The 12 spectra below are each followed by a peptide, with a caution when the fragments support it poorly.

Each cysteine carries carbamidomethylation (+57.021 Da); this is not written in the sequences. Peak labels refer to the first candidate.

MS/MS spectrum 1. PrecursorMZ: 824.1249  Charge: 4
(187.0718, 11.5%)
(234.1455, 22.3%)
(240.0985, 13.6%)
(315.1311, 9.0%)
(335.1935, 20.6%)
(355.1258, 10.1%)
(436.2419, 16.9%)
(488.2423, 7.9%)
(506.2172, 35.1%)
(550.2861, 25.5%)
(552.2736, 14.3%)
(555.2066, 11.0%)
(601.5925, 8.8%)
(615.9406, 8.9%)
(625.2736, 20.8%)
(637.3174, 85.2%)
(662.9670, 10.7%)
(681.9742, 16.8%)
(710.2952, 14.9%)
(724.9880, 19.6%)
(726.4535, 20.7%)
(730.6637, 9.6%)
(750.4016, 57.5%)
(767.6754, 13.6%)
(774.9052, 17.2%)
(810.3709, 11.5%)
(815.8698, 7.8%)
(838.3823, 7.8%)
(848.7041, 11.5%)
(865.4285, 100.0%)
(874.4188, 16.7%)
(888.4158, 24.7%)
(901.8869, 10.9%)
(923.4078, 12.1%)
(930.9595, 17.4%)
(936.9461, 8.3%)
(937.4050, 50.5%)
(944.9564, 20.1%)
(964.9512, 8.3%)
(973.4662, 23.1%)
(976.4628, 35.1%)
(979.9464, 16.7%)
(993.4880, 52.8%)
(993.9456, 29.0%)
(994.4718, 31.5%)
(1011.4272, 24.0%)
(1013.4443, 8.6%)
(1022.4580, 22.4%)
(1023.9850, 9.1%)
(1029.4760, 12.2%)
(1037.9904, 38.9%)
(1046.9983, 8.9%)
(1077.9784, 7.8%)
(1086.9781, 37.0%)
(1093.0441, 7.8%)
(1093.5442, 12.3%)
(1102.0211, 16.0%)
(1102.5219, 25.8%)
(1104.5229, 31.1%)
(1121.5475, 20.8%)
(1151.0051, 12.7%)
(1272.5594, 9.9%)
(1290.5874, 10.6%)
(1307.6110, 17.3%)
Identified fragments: [(234.15, "y2 +SK"), (335.19, "y3 +T"), (436.24, "y4 +T"), (550.29, "y5 +N"), (637.32, "y6 +S"), (750.40, "y7 +L"), (865.43, "y8 +D"), (993.49, "y9 +Q"), (1121.55, "y10 +Q"), (1307.61, "y12 +GE"), (1093.04, "y21^2"), (555.21, "b10^2"), (710.30, "b13^2 +PGR"), (506.22, "b14^3 +P"), (901.89, "b17^2 +TQG"), (601.59, "b17^3"), (937.41, "b18^2 +A"), (625.27, "b18^3"), (993.95, "b19^2 +L"), (662.97, "b19^3"), (1022.46, "b20^2 +G"), (681.97, "b20^3"), (1086.98, "b21^2 +E"), (724.99, "b21^3"), (1151.01, "b22^2 +Q"), (767.68, "b22^3"), (1272.56, "b24^2 +QD"), (848.70, "b24^3"), (976.46, "y9-17"), (488.24, "y9-18^2"), (1104.52, "y10-17"), (552.27, "y10-18^2"), (1290.59, "y12-17"), (1011.43, "b10-98"), (888.42, "b18-98^2"), (944.96, "b19-98^2"), (973.47, "b20-98^2"), (1013.44, "b20-18^2"), (1037.99, "b21-98^2"), (1077.98, "b21-18^2"), (1102.02, "b22-98^2"), (187.07, "internal GE"), (315.13, "internal GEQ"), (1093.54, "y21^2+i"), (1102.52, "b22-98^2+i")]
Plausible peptides:
1) DSGSHSQSRS(ph)PGRPTQGALGEQQDLSNTTSK (0.30)
2) DS(ph)GSHSQSRSPGRPTQGALGEQQDLSNTTSK (0.25)
3) DSGS(ph)HSQSRSPGRPTQGALGEQQDLSNTTSK (0.20)
4) DSGSHS(ph)QSRSPGRPTQGALGEQQDLSNTTSK (0.15)

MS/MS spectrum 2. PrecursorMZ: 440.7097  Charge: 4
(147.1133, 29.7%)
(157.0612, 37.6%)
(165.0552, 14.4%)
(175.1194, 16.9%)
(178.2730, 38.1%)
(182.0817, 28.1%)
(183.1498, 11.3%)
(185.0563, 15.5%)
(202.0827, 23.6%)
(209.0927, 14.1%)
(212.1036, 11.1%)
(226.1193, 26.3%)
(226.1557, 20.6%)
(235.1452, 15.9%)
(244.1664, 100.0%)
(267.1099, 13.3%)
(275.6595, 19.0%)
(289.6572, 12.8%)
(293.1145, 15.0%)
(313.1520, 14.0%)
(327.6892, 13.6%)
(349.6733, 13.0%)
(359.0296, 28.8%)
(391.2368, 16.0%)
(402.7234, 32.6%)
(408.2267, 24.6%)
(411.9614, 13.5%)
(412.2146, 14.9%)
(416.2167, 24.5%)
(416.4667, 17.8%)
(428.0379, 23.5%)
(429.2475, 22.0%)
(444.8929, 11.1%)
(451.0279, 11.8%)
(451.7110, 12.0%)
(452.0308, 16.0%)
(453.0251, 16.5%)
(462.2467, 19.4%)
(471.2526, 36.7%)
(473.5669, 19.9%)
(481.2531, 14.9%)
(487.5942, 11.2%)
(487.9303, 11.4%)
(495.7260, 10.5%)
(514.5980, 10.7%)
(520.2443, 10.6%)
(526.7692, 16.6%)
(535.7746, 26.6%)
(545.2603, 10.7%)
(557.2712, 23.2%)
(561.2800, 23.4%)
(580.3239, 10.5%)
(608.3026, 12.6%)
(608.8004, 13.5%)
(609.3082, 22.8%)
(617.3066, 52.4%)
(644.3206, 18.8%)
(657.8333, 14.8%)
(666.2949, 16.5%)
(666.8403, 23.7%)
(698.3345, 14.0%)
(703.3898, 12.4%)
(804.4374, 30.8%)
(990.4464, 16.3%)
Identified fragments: [(147.11, "y1 +K"), (244.17, "y2 +P"), (451.71, "y7^2"), (520.24, "y8^2 +H"), (666.29, "y10^2 +YE"), (202.08, "b2 +SN"), (429.25, "b4 +KV"), (226.16, "y2-18"), (703.39, "y6-98"), (804.44, "y7-98"), (402.72, "y7-98^2"), (471.25, "y8-98^2"), (535.77, "y9-98^2"), (617.31, "y10-98^2"), (185.06, "b2-17"), (313.15, "b3-17"), (416.22, "precursor-98^4"), (391.24, "internal KVY"), (416.47, "precursor-98^4+i")]
Plausible peptides:
1) SNKVYEHTSRFS(ph)PK (0.95)

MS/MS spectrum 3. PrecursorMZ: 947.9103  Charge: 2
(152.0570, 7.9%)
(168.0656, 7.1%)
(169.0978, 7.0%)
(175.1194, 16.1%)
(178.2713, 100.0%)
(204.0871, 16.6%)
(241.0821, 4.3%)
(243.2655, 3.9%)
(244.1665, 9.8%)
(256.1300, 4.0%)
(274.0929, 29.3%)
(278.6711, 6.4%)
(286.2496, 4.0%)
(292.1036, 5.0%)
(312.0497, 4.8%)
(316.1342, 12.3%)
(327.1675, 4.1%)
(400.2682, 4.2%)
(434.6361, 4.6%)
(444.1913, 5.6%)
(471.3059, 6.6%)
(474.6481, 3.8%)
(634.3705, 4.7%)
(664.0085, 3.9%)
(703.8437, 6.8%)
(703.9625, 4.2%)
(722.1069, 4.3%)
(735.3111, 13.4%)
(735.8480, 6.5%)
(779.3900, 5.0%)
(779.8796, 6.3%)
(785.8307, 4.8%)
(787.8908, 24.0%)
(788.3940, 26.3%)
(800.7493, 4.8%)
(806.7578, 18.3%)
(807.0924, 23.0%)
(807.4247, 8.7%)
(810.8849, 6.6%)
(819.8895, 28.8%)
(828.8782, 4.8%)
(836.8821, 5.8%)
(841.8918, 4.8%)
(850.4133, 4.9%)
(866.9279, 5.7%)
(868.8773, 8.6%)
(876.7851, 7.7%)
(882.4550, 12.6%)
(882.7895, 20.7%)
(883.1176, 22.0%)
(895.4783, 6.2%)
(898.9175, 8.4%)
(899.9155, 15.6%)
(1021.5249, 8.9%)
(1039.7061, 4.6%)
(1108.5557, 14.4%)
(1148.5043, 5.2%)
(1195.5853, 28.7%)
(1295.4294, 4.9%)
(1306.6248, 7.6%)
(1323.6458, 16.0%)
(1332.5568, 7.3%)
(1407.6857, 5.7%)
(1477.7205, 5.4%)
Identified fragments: [(244.17, "y2 +PK"), (400.27, "y3 +R"), (471.31, "y4 +A"), (634.37, "y5 +Y"), (895.48, "y7 +FN"), (868.88, "y15^2"), (256.13, "b3 +SAP"), (327.17, "b4 +A"), (1021.52, "y9-98"), (1108.56, "y10-98"), (1195.59, "y11-98"), (1323.65, "y12-98"), (735.85, "y13-98^2"), (819.89, "y15-98^2"), (836.88, "y15-64^2"), (898.92, "precursor-98^2"), (316.13, "internal PAM(ox)"), (444.19, "internal PAM(ox)Q")]
Plausible peptides:
1) SAPAM(ox)QSSGS(ph)FNYARPK (0.85)
2) SAPAM(ox)QSS(ph)GSFNYARPK (0.15)

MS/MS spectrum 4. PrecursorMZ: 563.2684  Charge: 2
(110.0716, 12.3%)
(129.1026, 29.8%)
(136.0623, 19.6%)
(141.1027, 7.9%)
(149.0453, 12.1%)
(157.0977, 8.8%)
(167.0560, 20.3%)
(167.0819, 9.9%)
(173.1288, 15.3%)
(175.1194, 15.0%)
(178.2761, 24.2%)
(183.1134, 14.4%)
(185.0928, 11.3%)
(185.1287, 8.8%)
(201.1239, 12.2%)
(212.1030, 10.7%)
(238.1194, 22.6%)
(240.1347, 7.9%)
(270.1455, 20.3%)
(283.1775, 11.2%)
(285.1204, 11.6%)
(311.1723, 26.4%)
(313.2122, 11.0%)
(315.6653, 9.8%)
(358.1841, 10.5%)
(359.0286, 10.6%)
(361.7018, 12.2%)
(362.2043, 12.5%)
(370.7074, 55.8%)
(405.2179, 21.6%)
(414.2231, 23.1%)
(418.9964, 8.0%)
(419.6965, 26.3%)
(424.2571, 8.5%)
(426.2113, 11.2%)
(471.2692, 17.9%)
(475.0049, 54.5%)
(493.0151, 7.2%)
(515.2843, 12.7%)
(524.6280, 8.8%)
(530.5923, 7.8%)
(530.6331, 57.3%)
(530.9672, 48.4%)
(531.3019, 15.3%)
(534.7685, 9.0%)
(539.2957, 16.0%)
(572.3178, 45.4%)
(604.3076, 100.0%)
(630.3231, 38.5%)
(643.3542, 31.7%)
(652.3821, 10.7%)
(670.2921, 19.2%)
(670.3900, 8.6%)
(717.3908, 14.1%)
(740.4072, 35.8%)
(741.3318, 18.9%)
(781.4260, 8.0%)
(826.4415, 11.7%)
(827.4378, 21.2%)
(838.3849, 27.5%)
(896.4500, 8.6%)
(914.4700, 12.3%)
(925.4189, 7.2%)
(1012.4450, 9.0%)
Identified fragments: [(175.12, "y1 +R"), (670.29, "y5"), (741.33, "y6 +A"), (838.38, "y7 +P"), (419.70, "y7^2"), (925.42, "y8 +S"), (1012.45, "y9 +S"), (201.12, "b2 +LS"), (358.18, "y3-98"), (471.27, "y4-98"), (572.32, "y5-98"), (643.35, "y6-98"), (740.41, "y7-98"), (370.71, "y7-98^2"), (827.44, "y8-98"), (414.22, "y8-98^2"), (914.47, "y9-98"), (183.11, "b2-18"), (270.15, "b3-18"), (173.13, "a2")]
Plausible peptides:
1) LSSPATLNS(ph)R (0.99)

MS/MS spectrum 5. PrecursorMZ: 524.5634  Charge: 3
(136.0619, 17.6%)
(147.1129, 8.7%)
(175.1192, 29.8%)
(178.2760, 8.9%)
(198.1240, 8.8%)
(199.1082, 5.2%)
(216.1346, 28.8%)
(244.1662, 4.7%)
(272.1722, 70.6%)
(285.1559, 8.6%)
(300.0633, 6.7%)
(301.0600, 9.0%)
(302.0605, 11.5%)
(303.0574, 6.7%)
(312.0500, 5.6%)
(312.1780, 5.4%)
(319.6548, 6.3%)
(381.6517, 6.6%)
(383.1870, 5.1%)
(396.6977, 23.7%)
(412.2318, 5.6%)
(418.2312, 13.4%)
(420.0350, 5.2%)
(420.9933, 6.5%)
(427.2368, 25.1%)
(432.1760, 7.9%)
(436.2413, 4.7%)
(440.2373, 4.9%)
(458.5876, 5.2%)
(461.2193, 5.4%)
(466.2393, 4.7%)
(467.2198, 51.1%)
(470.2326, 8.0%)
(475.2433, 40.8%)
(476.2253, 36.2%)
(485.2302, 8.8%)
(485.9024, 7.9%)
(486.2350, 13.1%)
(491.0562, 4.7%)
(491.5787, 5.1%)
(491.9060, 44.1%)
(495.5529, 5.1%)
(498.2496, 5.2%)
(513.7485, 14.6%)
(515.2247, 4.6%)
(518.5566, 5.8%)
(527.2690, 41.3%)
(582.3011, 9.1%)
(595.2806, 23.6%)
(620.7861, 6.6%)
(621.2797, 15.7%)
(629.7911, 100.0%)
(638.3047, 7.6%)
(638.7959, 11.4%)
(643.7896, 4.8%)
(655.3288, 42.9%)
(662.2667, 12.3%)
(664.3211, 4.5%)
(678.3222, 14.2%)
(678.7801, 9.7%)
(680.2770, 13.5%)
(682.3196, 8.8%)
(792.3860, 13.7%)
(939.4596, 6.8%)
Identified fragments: [(175.12, "y1 +R"), (312.18, "y2 +H"), (440.24, "y3 +Q"), (527.27, "y4 +S"), (655.33, "y5 +Q"), (792.39, "y6 +H"), (396.70, "y6^2"), (939.46, "y7 +F"), (470.23, "y7^2"), (513.75, "y8^2 +S"), (595.28, "y9^2 +Y"), (678.78, "y10^2 +S(ph)"), (495.55, "y11^3 +K"), (216.13, "b2 +SK"), (638.30, "y5-17"), (319.65, "y5-17^2"), (629.79, "y10-98^2"), (198.12, "b2-18"), (199.11, "b2-17"), (285.16, "b3-98"), (682.32, "b6-98"), (381.65, "b6-18^2"), (491.91, "precursor-98^3"), (518.56, "precursor-18^3")]
Plausible peptides:
1) SKS(ph)YSFHQSQHR (0.98)

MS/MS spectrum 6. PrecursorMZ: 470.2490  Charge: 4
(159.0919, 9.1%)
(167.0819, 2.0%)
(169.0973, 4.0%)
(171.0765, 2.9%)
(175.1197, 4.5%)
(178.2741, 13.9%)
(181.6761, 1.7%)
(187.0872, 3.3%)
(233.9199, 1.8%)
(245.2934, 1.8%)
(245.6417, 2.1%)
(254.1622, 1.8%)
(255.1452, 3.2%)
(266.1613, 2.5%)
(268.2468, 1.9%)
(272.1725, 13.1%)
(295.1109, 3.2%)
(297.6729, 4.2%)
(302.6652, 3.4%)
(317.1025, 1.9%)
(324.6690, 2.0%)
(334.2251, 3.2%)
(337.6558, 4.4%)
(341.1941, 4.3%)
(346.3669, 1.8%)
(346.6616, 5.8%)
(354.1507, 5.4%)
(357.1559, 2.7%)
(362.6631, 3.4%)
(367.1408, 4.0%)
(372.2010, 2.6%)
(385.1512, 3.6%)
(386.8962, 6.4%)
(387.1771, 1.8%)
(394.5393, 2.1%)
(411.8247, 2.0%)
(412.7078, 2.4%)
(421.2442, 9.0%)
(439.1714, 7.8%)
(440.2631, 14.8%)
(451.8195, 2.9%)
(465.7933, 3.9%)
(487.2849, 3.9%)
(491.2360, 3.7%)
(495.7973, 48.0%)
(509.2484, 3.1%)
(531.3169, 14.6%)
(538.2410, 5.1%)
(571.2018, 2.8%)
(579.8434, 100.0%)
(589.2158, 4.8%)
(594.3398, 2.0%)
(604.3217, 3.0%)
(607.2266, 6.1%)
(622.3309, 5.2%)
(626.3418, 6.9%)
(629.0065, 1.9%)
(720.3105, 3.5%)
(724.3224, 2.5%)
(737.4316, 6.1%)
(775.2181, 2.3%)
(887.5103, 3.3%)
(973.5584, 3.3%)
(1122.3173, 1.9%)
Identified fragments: [(175.12, "y1 +R"), (272.17, "y2 +P"), (737.43, "y7"), (495.80, "y9^2 +PR"), (531.32, "y10^2 +A"), (579.84, "y11^2 +P"), (386.90, "y11^3"), (266.16, "b2 +KH"), (607.23, "b5 +S(ph)SS"), (720.31, "b6 +L"), (254.16, "y2-18"), (255.15, "y2-17"), (973.56, "y9-17"), (487.28, "y9-17^2"), (509.25, "b5-98"), (589.22, "b5-18"), (295.11, "b5-18^2"), (622.33, "b6-98"), (169.10, "internal PA")]
Plausible peptides:
1) KHS(ph)SSLPAPRPTGPLPR (0.55)
2) KHSSS(ph)LPAPRPTGPLPR (0.25)
3) KHSS(ph)SLPAPRPTGPLPR (0.20)

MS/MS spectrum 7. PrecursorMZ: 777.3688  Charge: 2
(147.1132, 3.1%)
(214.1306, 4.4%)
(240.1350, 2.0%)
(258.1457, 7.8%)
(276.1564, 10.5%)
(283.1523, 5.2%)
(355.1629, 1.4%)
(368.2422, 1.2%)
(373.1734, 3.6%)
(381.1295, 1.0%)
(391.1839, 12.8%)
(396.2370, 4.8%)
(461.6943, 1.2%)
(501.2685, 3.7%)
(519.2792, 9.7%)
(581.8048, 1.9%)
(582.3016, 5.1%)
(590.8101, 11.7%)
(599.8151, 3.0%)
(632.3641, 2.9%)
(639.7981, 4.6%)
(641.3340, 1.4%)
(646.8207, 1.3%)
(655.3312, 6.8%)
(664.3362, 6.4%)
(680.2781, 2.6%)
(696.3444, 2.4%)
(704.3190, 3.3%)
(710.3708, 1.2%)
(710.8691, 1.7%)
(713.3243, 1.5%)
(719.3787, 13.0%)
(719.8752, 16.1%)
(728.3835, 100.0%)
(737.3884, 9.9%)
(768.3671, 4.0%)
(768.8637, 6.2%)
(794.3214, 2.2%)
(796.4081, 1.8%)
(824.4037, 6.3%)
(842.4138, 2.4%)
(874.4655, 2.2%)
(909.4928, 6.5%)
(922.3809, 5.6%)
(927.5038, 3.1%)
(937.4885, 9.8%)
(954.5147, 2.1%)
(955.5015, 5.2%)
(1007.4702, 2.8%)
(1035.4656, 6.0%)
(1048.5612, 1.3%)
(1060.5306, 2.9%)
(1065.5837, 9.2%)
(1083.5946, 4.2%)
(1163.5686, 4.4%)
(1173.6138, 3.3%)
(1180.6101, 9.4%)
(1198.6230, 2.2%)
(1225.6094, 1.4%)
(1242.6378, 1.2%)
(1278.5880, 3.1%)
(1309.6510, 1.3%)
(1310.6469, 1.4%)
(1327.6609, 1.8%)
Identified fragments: none made
Plausible peptides: unassigned

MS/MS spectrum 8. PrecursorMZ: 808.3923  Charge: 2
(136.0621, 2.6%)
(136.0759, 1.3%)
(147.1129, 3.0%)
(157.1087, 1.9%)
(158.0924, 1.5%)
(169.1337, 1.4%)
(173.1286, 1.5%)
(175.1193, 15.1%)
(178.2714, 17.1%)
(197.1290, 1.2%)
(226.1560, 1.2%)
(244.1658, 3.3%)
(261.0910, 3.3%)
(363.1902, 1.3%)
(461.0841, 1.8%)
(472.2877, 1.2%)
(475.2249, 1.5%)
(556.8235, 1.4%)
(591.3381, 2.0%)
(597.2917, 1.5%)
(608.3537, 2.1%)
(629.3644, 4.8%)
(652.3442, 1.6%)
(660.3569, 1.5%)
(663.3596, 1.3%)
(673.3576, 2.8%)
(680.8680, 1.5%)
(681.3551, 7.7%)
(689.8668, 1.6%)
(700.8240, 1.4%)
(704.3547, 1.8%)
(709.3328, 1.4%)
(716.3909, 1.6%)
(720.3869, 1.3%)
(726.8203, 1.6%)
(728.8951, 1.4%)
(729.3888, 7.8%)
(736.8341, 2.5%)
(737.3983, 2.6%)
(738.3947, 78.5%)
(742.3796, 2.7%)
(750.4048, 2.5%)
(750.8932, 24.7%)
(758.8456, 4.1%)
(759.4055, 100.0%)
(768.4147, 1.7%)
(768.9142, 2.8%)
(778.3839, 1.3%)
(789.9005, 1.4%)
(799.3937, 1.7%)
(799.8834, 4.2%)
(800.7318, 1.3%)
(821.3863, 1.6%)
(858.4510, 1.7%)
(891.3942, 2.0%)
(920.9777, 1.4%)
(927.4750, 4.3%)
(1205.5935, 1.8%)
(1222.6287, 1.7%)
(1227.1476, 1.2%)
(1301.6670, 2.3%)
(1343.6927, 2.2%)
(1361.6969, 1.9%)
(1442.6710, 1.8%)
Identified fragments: none made
Plausible peptides: no reliable match

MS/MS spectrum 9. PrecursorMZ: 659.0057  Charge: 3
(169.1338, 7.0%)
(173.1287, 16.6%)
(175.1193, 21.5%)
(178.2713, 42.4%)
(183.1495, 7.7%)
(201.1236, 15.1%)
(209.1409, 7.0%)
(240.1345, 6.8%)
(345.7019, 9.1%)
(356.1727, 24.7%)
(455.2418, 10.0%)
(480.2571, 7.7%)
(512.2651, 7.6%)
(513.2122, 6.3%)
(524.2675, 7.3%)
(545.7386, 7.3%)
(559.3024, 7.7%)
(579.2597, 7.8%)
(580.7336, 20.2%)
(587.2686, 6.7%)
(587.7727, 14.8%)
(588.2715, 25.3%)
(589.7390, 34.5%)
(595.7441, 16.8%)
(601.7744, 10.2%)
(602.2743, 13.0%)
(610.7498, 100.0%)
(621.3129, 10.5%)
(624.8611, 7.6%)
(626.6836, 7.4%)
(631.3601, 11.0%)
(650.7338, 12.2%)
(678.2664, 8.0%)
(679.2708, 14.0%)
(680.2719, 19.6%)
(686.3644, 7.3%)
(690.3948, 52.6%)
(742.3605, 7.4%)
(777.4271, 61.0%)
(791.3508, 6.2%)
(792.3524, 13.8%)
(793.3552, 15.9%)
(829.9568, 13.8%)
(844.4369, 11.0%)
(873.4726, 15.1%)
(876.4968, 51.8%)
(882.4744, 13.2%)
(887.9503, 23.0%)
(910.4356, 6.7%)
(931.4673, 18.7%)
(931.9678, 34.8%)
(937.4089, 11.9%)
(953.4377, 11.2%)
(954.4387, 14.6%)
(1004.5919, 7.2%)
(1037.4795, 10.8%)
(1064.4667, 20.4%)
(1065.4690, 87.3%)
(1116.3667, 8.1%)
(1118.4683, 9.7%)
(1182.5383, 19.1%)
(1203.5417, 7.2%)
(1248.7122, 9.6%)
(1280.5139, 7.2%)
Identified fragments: [(175.12, "y1 +R"), (480.26, "y4 +TFG"), (690.39, "y6 +PL"), (345.70, "y6^2"), (777.43, "y7 +S"), (876.50, "y8 +V"), (1004.59, "y9 +K"), (1248.71, "y11 +PF"), (624.86, "y11^2"), (844.44, "y15^2"), (887.95, "y16^2 +S"), (931.47, "y17^2 +S"), (621.31, "y17^3"), (201.12, "b2 +IS"), (882.47, "y17-98^2"), (173.13, "a2"), (931.97, "y17^2+i")]
Plausible peptides:
1) ISSGKSS(ph)PFKVSPLTFGR (0.70)
2) ISSGKS(ph)SPFKVSPLTFGR (0.25)

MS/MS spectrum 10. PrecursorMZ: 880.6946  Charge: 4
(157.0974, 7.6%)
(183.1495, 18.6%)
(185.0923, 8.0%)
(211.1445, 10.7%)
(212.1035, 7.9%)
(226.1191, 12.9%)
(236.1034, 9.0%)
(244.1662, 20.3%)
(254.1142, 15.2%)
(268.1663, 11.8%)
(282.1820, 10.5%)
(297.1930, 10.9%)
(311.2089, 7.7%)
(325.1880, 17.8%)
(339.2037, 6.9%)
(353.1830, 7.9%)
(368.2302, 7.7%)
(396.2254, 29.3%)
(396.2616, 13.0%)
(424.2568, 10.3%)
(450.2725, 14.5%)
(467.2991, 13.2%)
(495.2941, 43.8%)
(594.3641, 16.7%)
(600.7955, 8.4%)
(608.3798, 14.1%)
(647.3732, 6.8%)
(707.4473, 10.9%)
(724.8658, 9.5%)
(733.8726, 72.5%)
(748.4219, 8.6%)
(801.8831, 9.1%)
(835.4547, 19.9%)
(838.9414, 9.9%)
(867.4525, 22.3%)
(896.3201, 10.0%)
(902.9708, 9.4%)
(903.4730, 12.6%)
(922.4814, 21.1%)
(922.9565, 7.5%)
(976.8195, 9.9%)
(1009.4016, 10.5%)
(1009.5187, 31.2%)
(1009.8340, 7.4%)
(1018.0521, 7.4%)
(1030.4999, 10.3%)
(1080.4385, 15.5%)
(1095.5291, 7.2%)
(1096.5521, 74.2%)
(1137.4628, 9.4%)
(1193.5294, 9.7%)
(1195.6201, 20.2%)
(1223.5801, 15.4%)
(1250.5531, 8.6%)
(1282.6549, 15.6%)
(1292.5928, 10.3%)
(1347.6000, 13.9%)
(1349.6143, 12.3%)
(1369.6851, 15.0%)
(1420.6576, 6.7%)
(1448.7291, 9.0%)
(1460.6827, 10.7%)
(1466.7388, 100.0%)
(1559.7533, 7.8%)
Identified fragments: [(244.17, "y2 +PK"), (647.37, "y6"), (748.42, "y7 +T"), (835.45, "y8 +S"), (922.48, "y9 +S"), (1009.52, "y10 +S"), (1096.55, "y11 +S"), (1195.62, "y12 +V"), (1282.65, "y13 +S"), (1369.69, "y14 +S"), (1466.74, "y15 +P"), (733.87, "y15^2"), (838.94, "y17^2 +PL"), (867.45, "y18^2 +G"), (902.97, "y19^2 +A"), (157.10, "b2 +VG"), (424.26, "b5 +GPL"), (495.29, "b6 +A"), (594.36, "b7 +V"), (707.45, "b8 +L"), (801.88, "b16^2"), (1448.73, "y15-18"), (724.87, "y15-18^2"), (396.26, "a5"), (467.30, "a6"), (183.15, "internal PL-28"), (185.09, "internal PS"), (211.14, "internal PL"), (212.10, "internal GGP"), (226.12, "internal AGP"), (268.17, "internal GPL"), (282.18, "internal PLA"), (325.19, "internal GGPL"), (339.20, "internal GPLA"), (903.47, "y19^2+i")]
Plausible peptides:
1) VGGPLAVLGPS(ph)RSSEDLAGPLPSSVSSSSTTSSKPK (0.35)
2) VGGPLAVLGPSRSS(ph)EDLAGPLPSSVSSSSTTSSKPK (0.30)
3) VGGPLAVLGPSRS(ph)SEDLAGPLPSSVSSSSTTSSKPK (0.30)

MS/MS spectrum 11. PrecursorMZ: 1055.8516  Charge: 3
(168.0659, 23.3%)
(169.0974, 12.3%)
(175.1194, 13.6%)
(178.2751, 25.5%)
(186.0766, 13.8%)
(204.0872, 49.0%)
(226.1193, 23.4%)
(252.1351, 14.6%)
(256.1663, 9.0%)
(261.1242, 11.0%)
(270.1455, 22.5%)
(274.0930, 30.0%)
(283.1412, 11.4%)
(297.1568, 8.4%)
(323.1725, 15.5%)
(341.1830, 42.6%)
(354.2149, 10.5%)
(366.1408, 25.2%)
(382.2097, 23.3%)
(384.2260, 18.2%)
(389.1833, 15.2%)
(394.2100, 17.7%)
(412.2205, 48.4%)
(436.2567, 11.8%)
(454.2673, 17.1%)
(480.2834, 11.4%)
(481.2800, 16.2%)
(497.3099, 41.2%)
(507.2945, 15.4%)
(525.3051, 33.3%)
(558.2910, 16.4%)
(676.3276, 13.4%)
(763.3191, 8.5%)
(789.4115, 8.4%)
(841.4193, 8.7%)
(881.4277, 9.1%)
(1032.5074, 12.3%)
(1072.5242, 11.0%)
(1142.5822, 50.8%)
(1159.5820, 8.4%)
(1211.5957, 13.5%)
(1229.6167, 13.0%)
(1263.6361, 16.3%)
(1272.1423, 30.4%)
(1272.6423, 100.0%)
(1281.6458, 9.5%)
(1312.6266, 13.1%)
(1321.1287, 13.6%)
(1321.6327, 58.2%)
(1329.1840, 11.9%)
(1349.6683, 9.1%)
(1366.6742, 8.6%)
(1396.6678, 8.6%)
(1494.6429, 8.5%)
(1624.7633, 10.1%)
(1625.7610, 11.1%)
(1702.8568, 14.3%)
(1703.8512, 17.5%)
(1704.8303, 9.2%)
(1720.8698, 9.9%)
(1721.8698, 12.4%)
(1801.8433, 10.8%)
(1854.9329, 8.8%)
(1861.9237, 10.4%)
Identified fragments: none made
Plausible peptides: no confident match

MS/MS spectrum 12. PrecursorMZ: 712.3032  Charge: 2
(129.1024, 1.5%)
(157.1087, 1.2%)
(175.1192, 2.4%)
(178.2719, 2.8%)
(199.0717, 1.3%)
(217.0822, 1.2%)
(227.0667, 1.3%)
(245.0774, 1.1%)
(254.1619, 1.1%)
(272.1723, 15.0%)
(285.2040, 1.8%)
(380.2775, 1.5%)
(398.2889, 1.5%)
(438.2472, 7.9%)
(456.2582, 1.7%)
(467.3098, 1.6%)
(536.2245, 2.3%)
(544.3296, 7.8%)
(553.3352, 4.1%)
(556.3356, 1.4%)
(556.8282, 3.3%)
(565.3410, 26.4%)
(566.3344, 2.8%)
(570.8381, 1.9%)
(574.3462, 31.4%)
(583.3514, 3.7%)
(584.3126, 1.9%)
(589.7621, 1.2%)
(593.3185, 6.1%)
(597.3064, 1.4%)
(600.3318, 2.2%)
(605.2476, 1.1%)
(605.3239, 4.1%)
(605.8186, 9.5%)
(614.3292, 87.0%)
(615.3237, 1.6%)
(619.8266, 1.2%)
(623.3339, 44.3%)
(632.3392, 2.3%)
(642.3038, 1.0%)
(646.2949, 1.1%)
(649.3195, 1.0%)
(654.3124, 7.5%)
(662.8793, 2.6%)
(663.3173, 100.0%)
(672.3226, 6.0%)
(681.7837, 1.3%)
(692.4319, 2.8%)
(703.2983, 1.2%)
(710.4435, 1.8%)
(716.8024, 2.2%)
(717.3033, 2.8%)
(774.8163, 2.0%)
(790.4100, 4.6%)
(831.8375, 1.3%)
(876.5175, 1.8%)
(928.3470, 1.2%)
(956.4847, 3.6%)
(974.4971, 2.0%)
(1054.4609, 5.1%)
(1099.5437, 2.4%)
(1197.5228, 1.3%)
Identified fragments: [(175.12, "y1 +R"), (272.17, "y2 +P"), (536.22, "y4 +PS(ph)"), (285.20, "b2 +RK"), (398.29, "b3 +L"), (157.11, "y1-18"), (254.16, "y2-18"), (438.25, "y4-98"), (605.25, "y5-98"), (928.35, "y7-98"), (380.28, "b3-18"), (467.31, "b4-98"), (790.41, "b6-98"), (1054.46, "b8-98"), (663.32, "precursor-98^2"), (703.30, "precursor-18^2")]
Plausible peptides:
1) RKLS(ph)RS(ph)PS(ph)PR (0.99)

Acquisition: Organisms in this study: Saccharomyces cerevisiae and Homo sapiens. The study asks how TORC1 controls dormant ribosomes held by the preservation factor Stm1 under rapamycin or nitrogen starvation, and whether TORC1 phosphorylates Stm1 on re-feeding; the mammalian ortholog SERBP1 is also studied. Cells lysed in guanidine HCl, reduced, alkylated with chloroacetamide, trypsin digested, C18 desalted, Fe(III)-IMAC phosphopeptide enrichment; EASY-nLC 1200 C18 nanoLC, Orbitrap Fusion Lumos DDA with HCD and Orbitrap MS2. The instrument used was Orbitrap Fusion Lumos.